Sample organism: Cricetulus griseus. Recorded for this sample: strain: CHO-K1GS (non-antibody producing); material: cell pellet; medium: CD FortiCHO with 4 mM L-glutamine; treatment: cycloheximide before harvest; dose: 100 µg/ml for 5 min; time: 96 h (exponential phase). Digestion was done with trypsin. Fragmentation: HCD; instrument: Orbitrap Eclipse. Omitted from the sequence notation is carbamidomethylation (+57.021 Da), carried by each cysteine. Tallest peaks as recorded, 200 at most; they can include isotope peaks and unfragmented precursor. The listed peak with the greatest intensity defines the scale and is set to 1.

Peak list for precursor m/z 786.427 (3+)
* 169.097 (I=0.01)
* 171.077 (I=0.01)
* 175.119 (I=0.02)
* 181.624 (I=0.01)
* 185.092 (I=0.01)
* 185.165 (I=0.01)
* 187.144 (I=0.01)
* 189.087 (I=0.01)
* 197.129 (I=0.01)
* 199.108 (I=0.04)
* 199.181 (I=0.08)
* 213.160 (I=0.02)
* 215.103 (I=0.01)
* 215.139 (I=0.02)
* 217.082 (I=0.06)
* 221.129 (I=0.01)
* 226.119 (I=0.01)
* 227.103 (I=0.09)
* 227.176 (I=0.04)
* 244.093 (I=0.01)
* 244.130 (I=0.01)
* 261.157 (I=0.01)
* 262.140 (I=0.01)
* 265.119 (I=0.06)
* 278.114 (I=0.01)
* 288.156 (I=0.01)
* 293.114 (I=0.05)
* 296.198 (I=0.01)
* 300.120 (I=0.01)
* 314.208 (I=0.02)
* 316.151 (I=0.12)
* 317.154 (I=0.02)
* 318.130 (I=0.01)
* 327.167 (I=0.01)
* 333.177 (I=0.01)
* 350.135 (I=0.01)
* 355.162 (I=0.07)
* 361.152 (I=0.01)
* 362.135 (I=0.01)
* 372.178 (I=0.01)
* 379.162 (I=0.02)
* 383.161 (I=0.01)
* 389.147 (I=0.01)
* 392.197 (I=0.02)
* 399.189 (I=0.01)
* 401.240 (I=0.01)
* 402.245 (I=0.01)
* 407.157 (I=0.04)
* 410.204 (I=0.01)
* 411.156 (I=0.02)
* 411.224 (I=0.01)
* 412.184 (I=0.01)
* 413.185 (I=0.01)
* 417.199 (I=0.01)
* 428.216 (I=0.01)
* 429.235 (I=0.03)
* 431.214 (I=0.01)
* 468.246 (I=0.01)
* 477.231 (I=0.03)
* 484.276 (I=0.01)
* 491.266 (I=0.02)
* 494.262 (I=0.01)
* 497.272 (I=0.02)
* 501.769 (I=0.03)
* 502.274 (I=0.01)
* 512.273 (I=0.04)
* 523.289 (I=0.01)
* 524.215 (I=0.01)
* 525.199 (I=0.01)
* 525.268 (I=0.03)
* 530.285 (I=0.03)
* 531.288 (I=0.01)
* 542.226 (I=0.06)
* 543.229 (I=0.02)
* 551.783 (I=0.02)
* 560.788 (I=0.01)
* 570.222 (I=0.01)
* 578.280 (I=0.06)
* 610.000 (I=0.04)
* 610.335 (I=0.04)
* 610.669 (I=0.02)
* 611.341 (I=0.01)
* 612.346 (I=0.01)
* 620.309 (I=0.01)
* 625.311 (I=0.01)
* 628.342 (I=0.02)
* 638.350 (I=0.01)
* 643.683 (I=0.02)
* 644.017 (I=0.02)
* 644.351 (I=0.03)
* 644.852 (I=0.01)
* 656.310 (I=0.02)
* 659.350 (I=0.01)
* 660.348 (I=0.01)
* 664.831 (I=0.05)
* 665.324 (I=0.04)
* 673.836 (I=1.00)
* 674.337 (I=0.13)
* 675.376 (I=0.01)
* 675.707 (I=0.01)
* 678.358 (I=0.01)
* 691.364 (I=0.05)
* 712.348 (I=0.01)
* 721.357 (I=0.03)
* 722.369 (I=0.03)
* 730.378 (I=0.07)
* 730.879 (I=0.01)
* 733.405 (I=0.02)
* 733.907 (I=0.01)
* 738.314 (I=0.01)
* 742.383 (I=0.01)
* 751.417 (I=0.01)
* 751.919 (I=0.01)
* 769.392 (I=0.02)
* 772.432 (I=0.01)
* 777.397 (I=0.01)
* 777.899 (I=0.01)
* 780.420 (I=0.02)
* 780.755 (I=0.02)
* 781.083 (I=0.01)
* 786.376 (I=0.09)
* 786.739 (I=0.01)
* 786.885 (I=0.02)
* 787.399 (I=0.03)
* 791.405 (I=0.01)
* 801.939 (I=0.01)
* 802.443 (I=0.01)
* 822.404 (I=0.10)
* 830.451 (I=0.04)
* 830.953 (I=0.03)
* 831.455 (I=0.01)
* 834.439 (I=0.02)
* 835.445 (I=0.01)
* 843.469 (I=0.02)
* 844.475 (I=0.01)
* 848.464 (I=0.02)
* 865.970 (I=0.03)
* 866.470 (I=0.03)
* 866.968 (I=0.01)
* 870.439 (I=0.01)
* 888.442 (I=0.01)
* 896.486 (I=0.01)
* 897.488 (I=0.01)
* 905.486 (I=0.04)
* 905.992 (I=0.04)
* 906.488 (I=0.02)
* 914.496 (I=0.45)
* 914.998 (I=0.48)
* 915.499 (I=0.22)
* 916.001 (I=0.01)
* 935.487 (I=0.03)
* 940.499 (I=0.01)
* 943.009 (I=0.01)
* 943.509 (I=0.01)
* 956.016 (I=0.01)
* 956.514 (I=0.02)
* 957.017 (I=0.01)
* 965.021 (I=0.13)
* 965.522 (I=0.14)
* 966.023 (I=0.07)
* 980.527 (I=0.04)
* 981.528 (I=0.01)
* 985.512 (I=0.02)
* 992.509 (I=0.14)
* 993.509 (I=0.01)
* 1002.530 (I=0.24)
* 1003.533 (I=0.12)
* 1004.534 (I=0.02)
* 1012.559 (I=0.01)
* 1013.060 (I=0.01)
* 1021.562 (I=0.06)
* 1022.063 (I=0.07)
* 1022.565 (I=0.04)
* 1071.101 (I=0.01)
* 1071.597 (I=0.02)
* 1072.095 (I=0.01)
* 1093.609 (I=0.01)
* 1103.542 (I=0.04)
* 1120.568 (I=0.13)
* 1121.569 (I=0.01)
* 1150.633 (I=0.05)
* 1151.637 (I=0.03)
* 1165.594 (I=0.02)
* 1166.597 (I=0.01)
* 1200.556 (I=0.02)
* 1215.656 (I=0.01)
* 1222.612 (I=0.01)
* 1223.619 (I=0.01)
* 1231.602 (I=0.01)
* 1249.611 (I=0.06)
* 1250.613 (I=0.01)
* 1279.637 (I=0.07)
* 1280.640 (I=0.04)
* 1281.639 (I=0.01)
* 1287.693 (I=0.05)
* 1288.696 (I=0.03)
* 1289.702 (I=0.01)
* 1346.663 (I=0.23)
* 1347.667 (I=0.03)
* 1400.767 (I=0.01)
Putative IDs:
1. TDVLTPAGTTIHGLHALEQGGLR, 99%
PTMs: none; Elemental formula: C102H169N31O33; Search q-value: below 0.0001; Observed mass: 2356.259 Da
Interpreted peaks: 175.119 -> y1; 189.087 -> a2; 217.082 -> b2; 226.119 -> int. PAG; 288.156 -> a3; 296.198 -> int. VLT-H2O; 314.208 -> int. VLT; 316.151 -> b3; 317.154 -> b3 M+1; 327.167 -> int. TPAG; 401.240 -> a4; 411.224 -> b4-H2O; 428.216 -> int. LEQG; 429.235 -> b4; 512.273 -> b5-H2O; 530.285 -> b5; 531.288 -> b5 M+1; 644.351 -> y12(2+); 644.852 -> y12(2+) M+1; 659.350 -> y6; 660.348 -> y6 M+1; 751.417 -> y14(2+); 751.919 -> y14(2+) M+1; 772.432 -> y7; 780.420 -> precursor-H2O(3+); 780.755 -> precursor-H2O(3+) M+1; 781.083 -> precursor-H2O(3+) M+2; 801.939 -> y15(2+); 802.443 -> y15(2+) M+1; 830.451 -> y16(2+); 830.953 -> y16(2+) M+1; 831.455 -> y16(2+) M+2; 843.469 -> y8; 844.475 -> y8 M+1; 865.970 -> y17(2+); 866.470 -> y17(2+) M+1; 866.968 -> y17(2+) M+2; 905.486 -> b18-H2O(2+); 905.992 -> b18-H2O(2+) M+1; 906.488 -> b18-H2O(2+) M+2; 956.016 -> y19-H2O(2+); 956.514 -> y19-NH3(2+); 957.017 -> y19-NH3(2+) M+1; 965.021 -> y19(2+); 965.522 -> y19(2+) M+1; 966.023 -> y19(2+) M+2; 980.527 -> y9; 981.528 -> y9 M+1; 1012.559 -> y20-H2O(2+); 1013.060 -> y20-H2O(2+) M+1; 1021.562 -> y20(2+); 1022.063 -> y20(2+) M+1; 1022.565 -> y20(2+) M+2; 1071.101 -> y21(2+); 1071.597 -> y21(2+) M+1; 1072.095 -> y21(2+) M+2; 1093.609 -> y10; 1150.633 -> y11; 1151.637 -> y11 M+1; 1287.693 -> y12; 1288.696 -> y12 M+1; 1289.702 -> y12 M+2; 1400.767 -> y13
Likely co-fragmented peptide: YEGGYPALTEVMNK (2+, m/z 786.38): 261.157 -> y2; 293.114 -> b2; 350.135 -> b3; 392.197 -> y3; 407.157 -> b4; 491.266 -> y4; 570.222 -> b5; 620.309 -> y5; 721.357 -> y6; 738.314 -> b7; 834.439 -> y7; 1002.530 -> y9; 1165.594 -> y10; 1222.612 -> y11; 1279.637 -> y12